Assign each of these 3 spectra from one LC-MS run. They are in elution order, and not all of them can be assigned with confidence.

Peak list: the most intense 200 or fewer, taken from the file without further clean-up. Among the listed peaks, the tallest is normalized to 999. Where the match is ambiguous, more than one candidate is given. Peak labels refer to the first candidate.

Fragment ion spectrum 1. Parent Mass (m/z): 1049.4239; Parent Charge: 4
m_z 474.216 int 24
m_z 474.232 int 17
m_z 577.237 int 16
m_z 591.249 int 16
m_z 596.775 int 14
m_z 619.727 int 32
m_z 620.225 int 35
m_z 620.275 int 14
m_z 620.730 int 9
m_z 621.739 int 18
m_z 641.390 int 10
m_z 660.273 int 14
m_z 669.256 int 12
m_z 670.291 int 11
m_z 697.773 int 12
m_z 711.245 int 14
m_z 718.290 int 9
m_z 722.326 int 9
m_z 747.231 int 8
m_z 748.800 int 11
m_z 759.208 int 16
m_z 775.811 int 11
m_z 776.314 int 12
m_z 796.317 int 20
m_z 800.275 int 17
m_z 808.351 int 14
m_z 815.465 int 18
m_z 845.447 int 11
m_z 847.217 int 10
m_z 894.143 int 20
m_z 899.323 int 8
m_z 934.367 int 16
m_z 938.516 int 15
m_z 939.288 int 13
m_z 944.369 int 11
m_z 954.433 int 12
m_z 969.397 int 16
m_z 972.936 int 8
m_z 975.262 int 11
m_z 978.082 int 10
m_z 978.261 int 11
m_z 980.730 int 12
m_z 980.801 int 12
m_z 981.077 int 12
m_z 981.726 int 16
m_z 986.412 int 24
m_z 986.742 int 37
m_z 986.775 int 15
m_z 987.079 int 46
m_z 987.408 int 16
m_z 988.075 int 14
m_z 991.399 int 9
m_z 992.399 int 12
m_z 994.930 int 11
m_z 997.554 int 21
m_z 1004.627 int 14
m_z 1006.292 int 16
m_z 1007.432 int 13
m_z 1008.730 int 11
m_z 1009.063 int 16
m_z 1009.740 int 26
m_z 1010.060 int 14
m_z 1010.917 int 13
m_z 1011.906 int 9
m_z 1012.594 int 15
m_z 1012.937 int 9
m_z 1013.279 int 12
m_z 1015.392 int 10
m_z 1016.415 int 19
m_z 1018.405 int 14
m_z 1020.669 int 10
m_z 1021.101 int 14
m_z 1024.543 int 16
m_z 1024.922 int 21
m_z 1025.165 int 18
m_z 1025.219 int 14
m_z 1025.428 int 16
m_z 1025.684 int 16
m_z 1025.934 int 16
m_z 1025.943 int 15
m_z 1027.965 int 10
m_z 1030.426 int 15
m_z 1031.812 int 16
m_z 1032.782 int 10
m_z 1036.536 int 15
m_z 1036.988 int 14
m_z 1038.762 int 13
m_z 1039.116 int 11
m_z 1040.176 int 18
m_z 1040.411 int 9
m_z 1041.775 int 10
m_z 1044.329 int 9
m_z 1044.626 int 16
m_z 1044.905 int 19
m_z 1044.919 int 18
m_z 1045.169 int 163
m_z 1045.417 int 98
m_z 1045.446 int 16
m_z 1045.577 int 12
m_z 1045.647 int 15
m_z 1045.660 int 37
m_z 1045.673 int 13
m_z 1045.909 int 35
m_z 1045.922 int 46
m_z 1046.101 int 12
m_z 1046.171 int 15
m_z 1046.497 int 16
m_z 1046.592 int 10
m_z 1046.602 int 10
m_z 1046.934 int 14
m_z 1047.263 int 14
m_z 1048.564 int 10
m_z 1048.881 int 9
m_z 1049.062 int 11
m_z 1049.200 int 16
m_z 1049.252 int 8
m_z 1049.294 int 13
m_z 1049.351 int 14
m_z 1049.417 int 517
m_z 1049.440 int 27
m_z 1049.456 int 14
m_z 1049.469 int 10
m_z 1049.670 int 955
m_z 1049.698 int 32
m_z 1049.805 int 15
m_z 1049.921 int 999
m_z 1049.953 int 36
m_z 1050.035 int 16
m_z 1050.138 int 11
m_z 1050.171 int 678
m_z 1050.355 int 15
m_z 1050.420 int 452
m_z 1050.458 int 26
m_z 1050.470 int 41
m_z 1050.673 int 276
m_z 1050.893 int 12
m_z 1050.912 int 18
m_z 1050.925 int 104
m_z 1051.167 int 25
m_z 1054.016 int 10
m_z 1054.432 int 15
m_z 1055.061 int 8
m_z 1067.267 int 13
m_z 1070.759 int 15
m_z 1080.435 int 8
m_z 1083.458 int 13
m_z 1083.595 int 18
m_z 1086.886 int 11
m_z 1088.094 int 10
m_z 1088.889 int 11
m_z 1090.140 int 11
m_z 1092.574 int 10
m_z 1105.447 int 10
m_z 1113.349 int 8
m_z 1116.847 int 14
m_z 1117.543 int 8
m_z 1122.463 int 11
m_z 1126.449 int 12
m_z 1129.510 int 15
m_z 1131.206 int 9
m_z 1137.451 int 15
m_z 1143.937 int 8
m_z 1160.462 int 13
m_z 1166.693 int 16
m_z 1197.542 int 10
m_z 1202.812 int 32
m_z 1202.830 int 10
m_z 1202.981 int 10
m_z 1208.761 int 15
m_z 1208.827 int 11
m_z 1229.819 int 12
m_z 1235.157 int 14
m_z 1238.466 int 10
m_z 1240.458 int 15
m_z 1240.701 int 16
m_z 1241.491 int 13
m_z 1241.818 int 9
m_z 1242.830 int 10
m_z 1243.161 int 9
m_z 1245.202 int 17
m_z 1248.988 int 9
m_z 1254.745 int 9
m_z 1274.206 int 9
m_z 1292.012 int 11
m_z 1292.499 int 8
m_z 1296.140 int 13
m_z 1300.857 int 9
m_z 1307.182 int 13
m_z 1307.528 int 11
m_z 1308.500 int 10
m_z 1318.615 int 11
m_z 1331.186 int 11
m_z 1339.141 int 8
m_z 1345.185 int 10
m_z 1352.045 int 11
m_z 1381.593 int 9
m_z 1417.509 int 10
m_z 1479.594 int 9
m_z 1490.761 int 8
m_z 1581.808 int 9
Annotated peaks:
m/z 474.216: y4
m/z 718.290: y6 +ED
m/z 934.367: y8 +TD
m/z 991.399: y9 +G
m/z 1238.466: y11 +C[Carbamidomethyl]S
m/z 619.727: y11^2+
m/z 669.256: y12^2+ +V
m/z 697.773: y13^2+ +G
m/z 1229.819: y34^3+
m/z 986.412: b27^3+
m/z 1202.812: b33^3+
m/z 969.397: b8-H2O
m/z 577.237: b10-H3PO4^2+
m/z 1417.509: b12-H2O
m/z 1024.922: p-H3PO4^4+
m/z 1044.919: p-H2O^4+
m/z 1045.169: p-NH3^4+
m/z 1049.417: p^4+
m/z 620.225: y11^2+ M+1
m/z 620.730: y11^2+ M+2
m/z 986.742: b27^3+ M+1
m/z 987.079: b27^3+ M+2
m/z 987.408: b27^3+ M+3
m/z 1025.165: p-H3PO4^4+ M+1
m/z 1045.417: p-NH3^4+ M+1
Interpretation: YNTEGRVS[Phospho]PS[Phospho]PSQESLSSSKSDTDTGVC[Carbamidomethyl]SGTDEDPDDK (prob. 25%); YNT[Phospho]EGRVS[Phospho]PSPSQESLSSSKSDTDTGVC[Carbamidomethyl]SGTDEDPDDK (prob. 10%); another sequence or form (prob. 65%)
The site of the modification is ambiguous.

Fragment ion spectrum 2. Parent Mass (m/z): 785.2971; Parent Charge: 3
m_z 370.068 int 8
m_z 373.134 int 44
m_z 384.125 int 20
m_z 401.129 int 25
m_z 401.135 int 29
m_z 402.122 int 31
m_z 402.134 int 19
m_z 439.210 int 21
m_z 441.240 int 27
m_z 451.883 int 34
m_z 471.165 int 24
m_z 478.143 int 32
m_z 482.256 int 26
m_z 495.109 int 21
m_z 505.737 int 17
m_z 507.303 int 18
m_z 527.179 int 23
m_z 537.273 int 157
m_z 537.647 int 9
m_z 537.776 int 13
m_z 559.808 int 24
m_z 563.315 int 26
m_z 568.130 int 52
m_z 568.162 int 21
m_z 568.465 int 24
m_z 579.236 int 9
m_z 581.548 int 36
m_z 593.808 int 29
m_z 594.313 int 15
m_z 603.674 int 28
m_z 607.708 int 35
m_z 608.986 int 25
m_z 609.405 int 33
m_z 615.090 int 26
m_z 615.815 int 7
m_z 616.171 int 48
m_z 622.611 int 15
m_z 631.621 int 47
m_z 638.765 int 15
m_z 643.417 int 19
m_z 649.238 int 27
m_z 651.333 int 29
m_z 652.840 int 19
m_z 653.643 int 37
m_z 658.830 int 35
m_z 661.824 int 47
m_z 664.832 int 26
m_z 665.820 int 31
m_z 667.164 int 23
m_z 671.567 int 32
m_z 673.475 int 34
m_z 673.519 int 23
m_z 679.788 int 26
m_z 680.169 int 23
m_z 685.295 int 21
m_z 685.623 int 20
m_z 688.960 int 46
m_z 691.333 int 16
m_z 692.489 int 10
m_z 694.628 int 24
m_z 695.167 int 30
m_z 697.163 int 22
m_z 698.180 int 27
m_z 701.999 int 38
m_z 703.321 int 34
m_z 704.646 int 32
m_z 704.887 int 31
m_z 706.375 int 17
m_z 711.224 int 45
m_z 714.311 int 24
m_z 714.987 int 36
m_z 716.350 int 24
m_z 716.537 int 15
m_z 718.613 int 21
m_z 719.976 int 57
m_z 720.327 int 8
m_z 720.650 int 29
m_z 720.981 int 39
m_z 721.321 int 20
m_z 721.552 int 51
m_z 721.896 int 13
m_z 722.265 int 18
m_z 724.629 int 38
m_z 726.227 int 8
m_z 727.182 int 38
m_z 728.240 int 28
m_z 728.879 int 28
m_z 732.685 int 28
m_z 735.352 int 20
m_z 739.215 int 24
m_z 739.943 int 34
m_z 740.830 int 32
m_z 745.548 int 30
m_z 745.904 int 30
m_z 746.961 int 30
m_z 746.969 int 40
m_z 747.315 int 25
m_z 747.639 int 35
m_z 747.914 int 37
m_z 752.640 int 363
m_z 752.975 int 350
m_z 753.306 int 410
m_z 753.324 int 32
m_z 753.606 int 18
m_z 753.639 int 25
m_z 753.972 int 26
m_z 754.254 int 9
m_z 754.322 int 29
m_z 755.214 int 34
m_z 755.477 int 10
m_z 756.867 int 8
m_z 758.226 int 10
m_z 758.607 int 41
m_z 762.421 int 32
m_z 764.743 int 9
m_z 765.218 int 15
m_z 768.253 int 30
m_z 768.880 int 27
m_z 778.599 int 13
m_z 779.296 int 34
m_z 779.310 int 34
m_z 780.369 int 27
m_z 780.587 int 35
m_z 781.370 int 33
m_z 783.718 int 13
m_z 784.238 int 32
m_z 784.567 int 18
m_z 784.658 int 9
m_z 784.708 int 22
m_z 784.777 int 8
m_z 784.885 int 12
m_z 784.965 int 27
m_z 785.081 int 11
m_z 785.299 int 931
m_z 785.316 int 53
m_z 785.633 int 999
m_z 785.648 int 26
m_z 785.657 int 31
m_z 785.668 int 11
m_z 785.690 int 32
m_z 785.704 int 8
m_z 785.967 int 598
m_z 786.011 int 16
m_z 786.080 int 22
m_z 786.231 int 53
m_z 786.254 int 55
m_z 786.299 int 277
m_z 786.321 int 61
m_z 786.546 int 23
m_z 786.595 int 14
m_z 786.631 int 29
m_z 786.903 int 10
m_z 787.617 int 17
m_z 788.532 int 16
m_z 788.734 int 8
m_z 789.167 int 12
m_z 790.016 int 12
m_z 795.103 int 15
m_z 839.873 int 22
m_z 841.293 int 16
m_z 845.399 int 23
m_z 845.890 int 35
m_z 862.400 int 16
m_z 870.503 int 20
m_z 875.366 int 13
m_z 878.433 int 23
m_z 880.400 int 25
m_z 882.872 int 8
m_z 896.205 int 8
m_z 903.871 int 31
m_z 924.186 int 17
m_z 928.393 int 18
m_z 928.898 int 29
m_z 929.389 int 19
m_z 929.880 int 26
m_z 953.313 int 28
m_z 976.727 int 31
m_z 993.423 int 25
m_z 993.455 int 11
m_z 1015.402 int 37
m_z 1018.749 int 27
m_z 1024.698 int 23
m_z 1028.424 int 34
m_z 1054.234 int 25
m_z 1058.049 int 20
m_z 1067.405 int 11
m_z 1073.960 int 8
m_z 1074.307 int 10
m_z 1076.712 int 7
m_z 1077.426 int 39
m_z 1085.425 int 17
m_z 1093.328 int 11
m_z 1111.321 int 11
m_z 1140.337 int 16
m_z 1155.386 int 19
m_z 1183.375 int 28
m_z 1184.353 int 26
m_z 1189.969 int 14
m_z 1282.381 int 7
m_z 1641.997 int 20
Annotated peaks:
m/z 439.210: y7^2+
m/z 537.273: y9^2+ +PV
m/z 593.808: y10^2+ +L
m/z 651.333: y11^2+ +D
m/z 780.369: y13^2+ +EE
m/z 928.393: y15^2+ +S[Phospho]E
m/z 370.068: b3 +S[Phospho]DS
m/z 924.186: b7
m/z 1085.425: y18-NH3^2+
m/z 401.129: b4-H3PO4
m/z 568.130: b5-H3PO4
m/z 697.163: b6-H3PO4
m/z 1183.375: b10-H3PO4
m/z 752.640: p-H3PO4^3+
m/z 779.296: p-H2O^3+
m/z 785.299: p^3+
m/z 537.776: y9^2+ M+1
m/z 594.313: y10^2+ M+1
m/z 752.975: p-H3PO4^3+ M+1
m/z 753.306: p-H3PO4^3+ M+2
m/z 753.639: p-H3PO4^3+ M+3
m/z 785.633: p^3+ M+1
m/z 928.898: y15^2+ M+1
Interpretation: S[Phospho]DSES[Phospho]EEEDLPVGEEVC[Carbamidomethyl]KR (prob. 55%); SDS[Phospho]ES[Phospho]EEEDLPVGEEVC[Carbamidomethyl]KR (prob. 25%); S[Phospho]DS[Phospho]ESEEEDLPVGEEVC[Carbamidomethyl]KR (prob. 10%)
The site of the modification is ambiguous.
Protein match: Insulin receptor substrate 4 (IRS4, O14654); Species: Homo sapiens

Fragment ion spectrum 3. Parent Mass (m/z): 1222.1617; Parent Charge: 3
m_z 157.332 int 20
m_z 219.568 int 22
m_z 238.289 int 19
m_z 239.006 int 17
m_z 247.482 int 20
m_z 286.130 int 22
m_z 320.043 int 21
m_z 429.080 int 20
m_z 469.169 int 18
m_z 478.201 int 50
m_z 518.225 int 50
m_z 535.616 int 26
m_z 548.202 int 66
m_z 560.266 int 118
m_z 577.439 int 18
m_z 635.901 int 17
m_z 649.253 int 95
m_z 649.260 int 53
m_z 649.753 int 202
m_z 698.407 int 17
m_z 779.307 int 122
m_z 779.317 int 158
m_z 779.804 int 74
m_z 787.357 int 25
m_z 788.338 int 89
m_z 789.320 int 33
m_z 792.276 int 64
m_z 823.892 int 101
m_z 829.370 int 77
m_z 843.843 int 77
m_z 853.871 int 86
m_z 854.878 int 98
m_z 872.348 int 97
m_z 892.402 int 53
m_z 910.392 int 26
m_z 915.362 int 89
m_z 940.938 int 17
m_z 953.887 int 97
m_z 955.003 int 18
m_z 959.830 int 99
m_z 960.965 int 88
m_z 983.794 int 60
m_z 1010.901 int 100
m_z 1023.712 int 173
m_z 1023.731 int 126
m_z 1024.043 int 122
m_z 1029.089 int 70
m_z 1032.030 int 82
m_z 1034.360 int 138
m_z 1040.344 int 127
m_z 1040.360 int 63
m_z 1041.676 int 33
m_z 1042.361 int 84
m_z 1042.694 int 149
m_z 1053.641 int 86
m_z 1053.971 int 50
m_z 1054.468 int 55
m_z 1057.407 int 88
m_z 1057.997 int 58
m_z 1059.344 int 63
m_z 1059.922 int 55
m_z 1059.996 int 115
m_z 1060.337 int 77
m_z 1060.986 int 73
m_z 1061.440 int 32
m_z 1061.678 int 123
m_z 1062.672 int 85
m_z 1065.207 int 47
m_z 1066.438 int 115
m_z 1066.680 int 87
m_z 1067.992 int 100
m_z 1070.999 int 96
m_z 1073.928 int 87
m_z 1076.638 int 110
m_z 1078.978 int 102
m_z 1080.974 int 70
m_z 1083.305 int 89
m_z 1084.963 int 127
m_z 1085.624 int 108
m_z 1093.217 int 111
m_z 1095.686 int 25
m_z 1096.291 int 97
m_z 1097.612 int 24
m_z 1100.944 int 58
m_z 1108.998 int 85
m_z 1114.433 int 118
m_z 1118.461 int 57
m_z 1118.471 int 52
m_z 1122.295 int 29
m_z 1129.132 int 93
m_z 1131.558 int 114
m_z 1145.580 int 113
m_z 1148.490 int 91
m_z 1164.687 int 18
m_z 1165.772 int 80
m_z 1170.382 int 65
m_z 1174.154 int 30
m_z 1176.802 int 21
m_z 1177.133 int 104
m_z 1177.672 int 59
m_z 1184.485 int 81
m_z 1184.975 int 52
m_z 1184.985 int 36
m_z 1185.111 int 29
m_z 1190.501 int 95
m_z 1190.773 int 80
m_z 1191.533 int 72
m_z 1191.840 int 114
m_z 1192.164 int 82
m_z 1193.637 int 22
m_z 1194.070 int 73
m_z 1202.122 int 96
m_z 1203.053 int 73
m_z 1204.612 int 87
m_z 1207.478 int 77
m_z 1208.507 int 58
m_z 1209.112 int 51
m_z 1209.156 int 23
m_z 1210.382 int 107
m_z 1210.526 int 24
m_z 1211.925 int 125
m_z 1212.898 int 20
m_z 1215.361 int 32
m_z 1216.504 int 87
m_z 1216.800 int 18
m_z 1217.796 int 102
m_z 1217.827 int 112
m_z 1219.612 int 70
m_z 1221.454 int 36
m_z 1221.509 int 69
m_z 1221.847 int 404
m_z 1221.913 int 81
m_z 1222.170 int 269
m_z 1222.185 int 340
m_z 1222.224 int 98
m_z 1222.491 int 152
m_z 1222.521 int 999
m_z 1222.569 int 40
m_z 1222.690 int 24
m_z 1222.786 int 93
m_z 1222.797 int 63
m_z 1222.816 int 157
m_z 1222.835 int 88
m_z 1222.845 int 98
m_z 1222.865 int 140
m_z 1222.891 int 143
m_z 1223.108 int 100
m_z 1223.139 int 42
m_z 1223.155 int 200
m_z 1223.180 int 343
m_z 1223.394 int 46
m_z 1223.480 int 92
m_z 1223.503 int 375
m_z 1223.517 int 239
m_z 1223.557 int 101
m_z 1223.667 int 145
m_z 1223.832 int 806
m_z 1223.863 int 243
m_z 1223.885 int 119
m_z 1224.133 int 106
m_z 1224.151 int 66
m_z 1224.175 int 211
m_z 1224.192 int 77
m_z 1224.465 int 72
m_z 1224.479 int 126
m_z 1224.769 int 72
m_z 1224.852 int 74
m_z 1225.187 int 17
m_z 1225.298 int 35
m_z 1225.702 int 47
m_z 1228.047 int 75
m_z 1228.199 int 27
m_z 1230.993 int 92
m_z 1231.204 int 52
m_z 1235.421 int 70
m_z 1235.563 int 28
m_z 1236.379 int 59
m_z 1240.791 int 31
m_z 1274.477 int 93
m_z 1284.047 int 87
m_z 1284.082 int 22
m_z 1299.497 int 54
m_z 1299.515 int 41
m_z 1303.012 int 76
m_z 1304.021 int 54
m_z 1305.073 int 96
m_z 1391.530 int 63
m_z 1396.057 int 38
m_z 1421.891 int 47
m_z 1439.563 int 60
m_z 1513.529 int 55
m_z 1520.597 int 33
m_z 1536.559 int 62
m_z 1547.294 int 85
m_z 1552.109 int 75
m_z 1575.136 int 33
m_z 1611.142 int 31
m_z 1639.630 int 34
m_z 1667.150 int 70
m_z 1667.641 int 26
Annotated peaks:
m/z 560.266: y6
m/z 649.253: y12^2+
m/z 779.307: y14^2+ +PY
m/z 915.362: y17^2+ +SGQ
m/z 1230.993: y23^2+
m/z 1303.012: y25^2+ +GS
m/z 1396.057: y26^2+ +W
m/z 1439.563: y27^2+ +S
m/z 1667.150: y32^2+
m/z 518.225: b5
m/z 779.804: y14^2+ M+1
m/z 1667.641: y32^2+ M+1
Interpretation: SMLDAGPDSWGSDAEQSTSGQPYPTS[Phospho]DQEGDPGSK (prob. 30%); SMLDAGPDSWGSDAEQSTSGQPY[Phospho]PTSDQEGDPGSK (prob. 25%); SMLDAGPDSWGSDAEQSTSGQPYPT[Phospho]SDQEGDPGSK (prob. 5%); another sequence or form (prob. 40%)
The site of the modification is ambiguous.

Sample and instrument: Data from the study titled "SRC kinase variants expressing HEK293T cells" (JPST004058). The sample was sourced from Homo sapiens. For digestion, trypsin was used.